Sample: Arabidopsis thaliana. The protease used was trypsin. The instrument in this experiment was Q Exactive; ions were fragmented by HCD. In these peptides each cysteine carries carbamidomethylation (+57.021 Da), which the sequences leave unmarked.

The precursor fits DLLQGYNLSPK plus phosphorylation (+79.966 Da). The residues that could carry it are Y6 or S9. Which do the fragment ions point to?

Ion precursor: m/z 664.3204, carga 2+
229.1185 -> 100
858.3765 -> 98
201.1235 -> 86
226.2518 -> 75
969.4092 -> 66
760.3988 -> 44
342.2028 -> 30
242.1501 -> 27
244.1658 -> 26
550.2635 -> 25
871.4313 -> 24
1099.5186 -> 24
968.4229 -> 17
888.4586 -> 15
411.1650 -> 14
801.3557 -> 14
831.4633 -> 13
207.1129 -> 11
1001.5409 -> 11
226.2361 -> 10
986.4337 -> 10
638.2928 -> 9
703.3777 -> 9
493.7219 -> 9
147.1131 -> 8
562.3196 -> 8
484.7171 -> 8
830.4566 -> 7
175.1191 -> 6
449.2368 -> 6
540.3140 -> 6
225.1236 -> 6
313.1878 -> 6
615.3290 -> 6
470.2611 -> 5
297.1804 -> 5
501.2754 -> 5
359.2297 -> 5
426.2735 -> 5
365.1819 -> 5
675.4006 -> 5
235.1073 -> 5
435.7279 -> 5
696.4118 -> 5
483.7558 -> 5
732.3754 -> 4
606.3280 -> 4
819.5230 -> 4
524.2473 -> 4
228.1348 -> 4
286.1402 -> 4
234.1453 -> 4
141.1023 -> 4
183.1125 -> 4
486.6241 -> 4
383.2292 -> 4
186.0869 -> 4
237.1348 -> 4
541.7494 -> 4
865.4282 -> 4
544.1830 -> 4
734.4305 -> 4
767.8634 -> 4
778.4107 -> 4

y3+ at 411.1650, y4+ at 524.2473 and y5+ at 638.2928 can be matched with the modification on S9, but not with it on Y6. The location is S9: DLLQGYNLS(ph)PK.

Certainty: 99%
Fragment ions:
y1+: 147.1131
int QG: 186.0869
a2+: 201.1235
int NL: 228.1348
b2+: 229.1185
int LQ: 242.1501
y2+: 244.1658
y3-H3PO4+: 313.1878
b3+: 342.2028
y3+: 411.1650
y4-H3PO4+: 426.2735
b4+: 470.2611
y8-H2O++: 484.7171
y8++: 493.7219
y9-H3PO4++: 501.2754
y4+: 524.2473
y5-H3PO4+: 540.3140
y9-NH3++: 541.7494
y9++: 550.2635
precursor-H3PO4++: 615.3290
y5+: 638.2928
y6-H3PO4+: 703.3777
y7-H3PO4+: 760.3988
y6+: 801.3557
y7+: 858.3765
y8-H3PO4+: 888.4586
y8-H2O+: 968.4229
y8-NH3+: 969.4092
y8+: 986.4337
y9-H3PO4+: 1001.5409
y9+: 1099.5186